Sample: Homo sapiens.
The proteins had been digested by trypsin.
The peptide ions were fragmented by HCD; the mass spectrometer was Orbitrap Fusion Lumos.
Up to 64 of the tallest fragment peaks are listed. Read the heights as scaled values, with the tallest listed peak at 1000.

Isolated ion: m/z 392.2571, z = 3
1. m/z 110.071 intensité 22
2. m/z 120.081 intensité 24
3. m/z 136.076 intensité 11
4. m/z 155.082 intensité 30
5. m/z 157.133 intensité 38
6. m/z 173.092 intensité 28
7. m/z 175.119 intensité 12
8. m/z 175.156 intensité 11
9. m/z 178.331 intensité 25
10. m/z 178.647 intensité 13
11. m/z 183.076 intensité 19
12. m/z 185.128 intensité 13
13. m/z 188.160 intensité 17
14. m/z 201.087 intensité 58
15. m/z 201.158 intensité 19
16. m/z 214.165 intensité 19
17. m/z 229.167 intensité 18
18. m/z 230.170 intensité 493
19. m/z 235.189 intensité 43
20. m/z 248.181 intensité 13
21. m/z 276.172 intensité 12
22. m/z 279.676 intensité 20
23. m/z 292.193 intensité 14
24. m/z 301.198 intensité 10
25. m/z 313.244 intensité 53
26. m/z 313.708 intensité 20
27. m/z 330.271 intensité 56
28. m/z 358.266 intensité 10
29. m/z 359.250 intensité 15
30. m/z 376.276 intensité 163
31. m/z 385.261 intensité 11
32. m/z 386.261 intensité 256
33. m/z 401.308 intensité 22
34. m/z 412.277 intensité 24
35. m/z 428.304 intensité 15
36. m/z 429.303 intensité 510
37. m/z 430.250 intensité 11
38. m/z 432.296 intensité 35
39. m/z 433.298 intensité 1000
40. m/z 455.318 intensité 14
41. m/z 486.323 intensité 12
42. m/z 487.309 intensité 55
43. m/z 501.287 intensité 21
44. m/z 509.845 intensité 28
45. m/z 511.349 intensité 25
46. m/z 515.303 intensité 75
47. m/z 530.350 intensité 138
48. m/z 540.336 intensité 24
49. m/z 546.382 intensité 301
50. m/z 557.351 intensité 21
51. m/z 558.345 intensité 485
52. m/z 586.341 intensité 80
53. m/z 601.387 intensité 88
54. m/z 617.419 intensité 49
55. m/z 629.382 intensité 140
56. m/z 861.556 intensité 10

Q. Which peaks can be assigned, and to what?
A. 157.133: internal-AL-CO, 173.092: internal-EA-CO, 183.076: internal-EA-H2O, 185.128: internal-AL, 201.087: internal-EA, 230.170: cleaved tag, 279.676: b3++, 358.266: y1-H2O, 359.250: y1-NH3, 376.276: y1, 401.308: a2, 412.277: b2-NH3, 429.303: b2, 433.298: y2, 487.309: internal-K[TMT6plex]E, 530.350: a3, 540.336: b3-H2O, 546.382: y3, 558.345: b3, 601.387: a4, 617.419: y4, 629.382: b4

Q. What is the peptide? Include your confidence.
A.
* AK[TMT6plex]EALGK[TMT6plex] (prob. 98%)

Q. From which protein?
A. Lupus La protein (SSB, P05455), residues 279 to 285.

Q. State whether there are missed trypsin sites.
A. The count is 1, after K2.